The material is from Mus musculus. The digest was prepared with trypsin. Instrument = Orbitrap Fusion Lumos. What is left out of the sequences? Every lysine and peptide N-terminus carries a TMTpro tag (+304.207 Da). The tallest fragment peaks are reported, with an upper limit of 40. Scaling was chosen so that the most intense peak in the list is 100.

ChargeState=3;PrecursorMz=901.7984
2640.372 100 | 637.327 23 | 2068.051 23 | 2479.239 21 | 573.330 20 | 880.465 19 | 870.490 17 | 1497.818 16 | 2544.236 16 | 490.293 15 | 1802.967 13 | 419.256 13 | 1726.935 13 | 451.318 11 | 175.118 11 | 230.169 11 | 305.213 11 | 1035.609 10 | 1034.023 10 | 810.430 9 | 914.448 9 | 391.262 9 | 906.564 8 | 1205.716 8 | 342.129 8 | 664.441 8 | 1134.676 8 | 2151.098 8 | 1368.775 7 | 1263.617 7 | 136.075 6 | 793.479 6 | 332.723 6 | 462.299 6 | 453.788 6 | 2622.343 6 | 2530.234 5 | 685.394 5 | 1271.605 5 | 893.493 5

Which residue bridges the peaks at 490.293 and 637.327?
It works out to 147.034, which fits methionine (M) with oxidation (residue mass 147.035).

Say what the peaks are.
175.118 y1 +R, 664.441 y3 +GK, 332.723 y3(2+), 793.479 y4 +E, 906.564 y5 +I, 453.788 y5(2+), 1035.609 y6 +E, 1134.676 y7 +V, 1205.716 y8 +A, 1368.775 y9 +Y, 1497.818 y10 +E, 1034.023 y15(2+), 419.256 b1 +N, 490.293 b2 +A, 637.327 b3 +M(ox), 573.330 b3-64, 914.448 b6-64, 1271.605 b9-64, 391.262 a1, 462.299 a2, 880.465 p-64(3+), 342.129 internal PED, 136.075 immonium Y, 305.213 intact tag

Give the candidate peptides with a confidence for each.
NAM(ox)PEDIDEYAVEIEGKR
Est. probability: 0.99

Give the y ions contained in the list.
y1, y3, y4, y5, y6, y7, y8, y9, y10 and y15.

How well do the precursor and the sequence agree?
Error in ppm: +0.6 (calculated m/z 901.7979).